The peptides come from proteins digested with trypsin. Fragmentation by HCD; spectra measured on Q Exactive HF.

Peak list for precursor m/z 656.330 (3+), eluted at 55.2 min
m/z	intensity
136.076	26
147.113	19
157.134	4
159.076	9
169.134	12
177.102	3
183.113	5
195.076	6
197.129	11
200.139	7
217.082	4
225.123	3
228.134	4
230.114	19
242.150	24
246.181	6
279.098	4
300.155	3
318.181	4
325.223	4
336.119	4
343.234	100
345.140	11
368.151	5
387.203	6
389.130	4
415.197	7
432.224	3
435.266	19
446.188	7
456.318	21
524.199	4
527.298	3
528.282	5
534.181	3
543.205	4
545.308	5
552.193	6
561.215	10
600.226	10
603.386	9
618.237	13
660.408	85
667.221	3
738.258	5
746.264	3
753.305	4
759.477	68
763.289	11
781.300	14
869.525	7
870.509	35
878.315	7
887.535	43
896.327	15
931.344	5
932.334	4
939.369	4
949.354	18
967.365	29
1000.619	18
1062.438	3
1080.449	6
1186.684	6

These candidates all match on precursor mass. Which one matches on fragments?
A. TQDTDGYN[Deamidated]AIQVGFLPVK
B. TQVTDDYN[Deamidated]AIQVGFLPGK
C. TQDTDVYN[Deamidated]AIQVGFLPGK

A - TQDTDGYN[Deamidated]AIQVGFLPVK.

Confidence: confident
What each peak is: 136.08 imm Y, 147.11 y1, 169.13 PV-28 internal, 197.13 PV internal, 200.14 QV-28 internal, 217.08 DT internal, 228.13 QV internal, 230.11 b2, 242.15 IQ internal, 246.18 y2, 279.10 YN[Deamidated] internal, 300.16 N[Deamidated]AI internal, 318.18 GFL internal, 325.22 y3-18, 336.12 DGY internal, 343.23 y3, 345.14 b3, 389.13 DTDG internal, 432.22 QVGF internal, 446.19 b4, 456.32 y4, 543.21 b5-18, 561.22 b5, 600.23 b6-18, 603.39 y5, 618.24 b6, 660.41 y6, 753.31 a7, 759.48 y7, 763.29 b7-18, 781.30 b7, 870.51 y8-17, 878.32 b8-18, 887.54 y8, 896.33 b8, 939.37 a9, 949.35 b9-18, 967.37 b9, 1000.62 y9, 1062.44 b10-18, 1080.45 b10, 1186.68 y11